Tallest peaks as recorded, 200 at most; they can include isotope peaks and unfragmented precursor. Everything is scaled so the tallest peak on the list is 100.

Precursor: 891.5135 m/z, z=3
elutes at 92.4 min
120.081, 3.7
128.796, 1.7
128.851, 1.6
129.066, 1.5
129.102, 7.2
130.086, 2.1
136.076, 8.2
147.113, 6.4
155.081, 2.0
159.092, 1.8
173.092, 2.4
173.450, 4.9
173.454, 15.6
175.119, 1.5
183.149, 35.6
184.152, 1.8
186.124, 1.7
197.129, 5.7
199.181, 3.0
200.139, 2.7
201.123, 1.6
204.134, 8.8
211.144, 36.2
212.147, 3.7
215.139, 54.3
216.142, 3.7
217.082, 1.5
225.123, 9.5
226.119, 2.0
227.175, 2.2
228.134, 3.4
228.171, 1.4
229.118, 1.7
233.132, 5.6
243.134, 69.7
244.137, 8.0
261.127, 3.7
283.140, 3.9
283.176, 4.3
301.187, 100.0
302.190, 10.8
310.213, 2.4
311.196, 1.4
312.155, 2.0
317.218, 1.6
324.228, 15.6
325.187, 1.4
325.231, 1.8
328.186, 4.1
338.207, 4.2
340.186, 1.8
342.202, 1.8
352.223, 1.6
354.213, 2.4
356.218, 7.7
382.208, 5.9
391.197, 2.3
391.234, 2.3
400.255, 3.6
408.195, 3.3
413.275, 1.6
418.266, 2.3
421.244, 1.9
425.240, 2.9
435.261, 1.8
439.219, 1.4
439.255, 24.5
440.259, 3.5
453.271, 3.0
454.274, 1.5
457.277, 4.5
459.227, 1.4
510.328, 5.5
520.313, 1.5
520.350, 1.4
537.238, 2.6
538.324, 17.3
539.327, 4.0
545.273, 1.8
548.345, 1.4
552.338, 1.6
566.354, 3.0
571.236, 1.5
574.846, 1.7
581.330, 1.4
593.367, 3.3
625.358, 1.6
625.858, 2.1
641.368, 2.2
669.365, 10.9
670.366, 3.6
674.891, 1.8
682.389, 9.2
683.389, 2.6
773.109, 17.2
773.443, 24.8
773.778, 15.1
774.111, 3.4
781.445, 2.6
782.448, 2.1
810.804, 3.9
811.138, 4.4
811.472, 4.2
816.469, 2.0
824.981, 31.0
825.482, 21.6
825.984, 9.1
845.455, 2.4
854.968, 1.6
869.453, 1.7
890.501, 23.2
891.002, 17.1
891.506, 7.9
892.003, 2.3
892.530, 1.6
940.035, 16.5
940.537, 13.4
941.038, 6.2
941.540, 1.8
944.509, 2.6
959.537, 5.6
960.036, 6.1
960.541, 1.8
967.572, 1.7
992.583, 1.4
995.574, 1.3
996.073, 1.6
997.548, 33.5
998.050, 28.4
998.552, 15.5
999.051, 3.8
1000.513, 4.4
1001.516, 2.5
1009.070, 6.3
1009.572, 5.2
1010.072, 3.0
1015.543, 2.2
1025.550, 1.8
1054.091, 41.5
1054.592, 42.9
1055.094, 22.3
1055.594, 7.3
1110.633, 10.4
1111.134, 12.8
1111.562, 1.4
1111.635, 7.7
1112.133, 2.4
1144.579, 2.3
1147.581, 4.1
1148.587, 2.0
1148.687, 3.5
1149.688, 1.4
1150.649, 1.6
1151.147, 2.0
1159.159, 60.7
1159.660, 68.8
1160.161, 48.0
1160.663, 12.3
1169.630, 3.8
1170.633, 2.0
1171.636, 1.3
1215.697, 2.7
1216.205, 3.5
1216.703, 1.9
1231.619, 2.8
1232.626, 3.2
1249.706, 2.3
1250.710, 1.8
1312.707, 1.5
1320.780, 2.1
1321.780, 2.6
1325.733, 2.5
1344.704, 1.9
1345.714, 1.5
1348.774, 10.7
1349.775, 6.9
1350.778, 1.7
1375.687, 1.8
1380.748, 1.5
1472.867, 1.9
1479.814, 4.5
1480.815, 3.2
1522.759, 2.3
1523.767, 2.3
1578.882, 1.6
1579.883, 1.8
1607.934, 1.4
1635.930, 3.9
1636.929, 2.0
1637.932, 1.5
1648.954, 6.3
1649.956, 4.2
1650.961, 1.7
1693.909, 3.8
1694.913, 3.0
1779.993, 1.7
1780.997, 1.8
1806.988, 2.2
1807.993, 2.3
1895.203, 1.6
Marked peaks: 147.11 -> y1 +K, 204.13 -> y2 +G, 301.19 -> y3 +P, 400.26 -> y4 +V, 457.28 -> y5 +G, 682.39 -> y7 +PQ, 845.46 -> y8 +Y, 1169.63 -> y11 +PLN, 1325.73 -> y12 +R, 1648.95 -> y15 +PIL, 824.98 -> y15(2+), 1779.99 -> y16 +M, 940.04 -> y17(2+) +V, 997.55 -> y18(2+) +D, 1054.09 -> y19(2+) +L, 1110.63 -> y20(2+) +L, 1159.16 -> y21(2+) +P, 773.11 -> y21(3+), 1215.70 -> y22(2+) +I, 810.80 -> y22(3+), 243.13 -> b2 +EI, 356.22 -> b3 +I, 453.27 -> b4 +P, 566.35 -> b5 +L, 129.10 -> y1-H2O, 130.09 -> y1-NH3, 186.12 -> y2-H2O, 283.18 -> y3-H2O, 816.47 -> y15-NH3(2+), 1150.65 -> y21-NH3(2+), 225.12 -> b2-H2O, 338.21 -> b3-H2O, 435.26 -> b4-H2O, 548.35 -> b5-H2O, 215.14 -> a2, 155.08 -> int PG, 183.15 -> int IP-CO, 197.13 -> int VP, 199.18 -> int II-CO, 200.14 -> int LN-CO, 201.12 -> int LD-CO, 211.14 -> int IP, 226.12 -> int PQ, 227.18 -> int II, 228.13 -> int LN, 229.12 -> int LD, 283.14 -> int PQG, 324.23 -> int IIP, 325.19 -> int PLN, 328.19 -> int LDV, 342.20 -> int LLD, 382.21 -> int PQGV, 391.20 -> int LNY, 439.26 -> int PLLD, 459.23 -> int LDVM, 538.32 -> int PLLDV, 669.37 -> int PLLDVM, 136.08 -> immonium Y, 184.15 -> int IP-CO iso1, 212.15 -> int IP iso1, 216.14 -> a2 iso1, 244.14 -> b2 iso1, 302.19 -> y3 iso1, 325.23 -> int IIP iso1, 440.26 -> int PLLD iso1, 454.27 -> b4 iso1, 539.33 -> int PLLDV iso1, 670.37 -> int PLLDVM iso1, 683.39 -> y7 iso1, 773.44 -> y21(3+) iso1, 773.78 -> y21(3+) iso2, 774.11 -> y21(3+) iso3, 811.14 -> y22(3+) iso1, 811.47 -> y22(3+) iso2, 825.48 -> y15(2+) iso1, 825.98 -> y15(2+) iso2, 940.54 -> y17(2+) iso1, 941.04 -> y17(2+) iso2, 941.54 -> y17(2+) iso3, 998.05 -> y18(2+) iso1, 998.55 -> y18(2+) iso2, 999.05 -> y18(2+) iso3, 1054.59 -> y19(2+) iso1, 1055.09 -> y19(2+) iso2, 1055.59 -> y19(2+) iso3, 1111.13 -> y20(2+) iso1, 1111.64 -> y20(2+) iso2, 1112.13 -> y20(2+) iso3, 1151.15 -> y21-NH3(2+) iso1, 1159.66 -> y21(2+) iso1, 1160.16 -> y21(2+) iso2, 1160.66 -> y21(2+) iso3, 1170.63 -> y11 iso1, 1171.64 -> y11 iso2, 1216.21 -> y22(2+) iso1, 1216.70 -> y22(2+) iso2, 1649.96 -> y15 iso1, 1650.96 -> y15 iso2, 1781.00 -> y16 iso1
Best candidate: EIIPLLDVMPILRPLNYPQGVPGK
Est. probability: 99%
Not ruled out: nothing close
Modified residues: none | Calculated monoisotopic mass: 2671.5135 Da | Error: +1.9 ppm | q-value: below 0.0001 | Taxon: Sulfurospirillum multivorans | Neutral mass: 2671.519 Da

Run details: Species in the dataset: Sulfurospirillum multivorans and Sulfurospirillum cavolei NBRC 109482. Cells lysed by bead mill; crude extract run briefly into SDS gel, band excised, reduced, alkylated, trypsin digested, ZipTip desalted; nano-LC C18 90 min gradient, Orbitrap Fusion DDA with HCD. The sample: material: cells; extract: crude extract, short SDS gel cleanup. The peptides result from digestion with trypsin. Spectra from Orbitrap Fusion, fragmentation method HCD.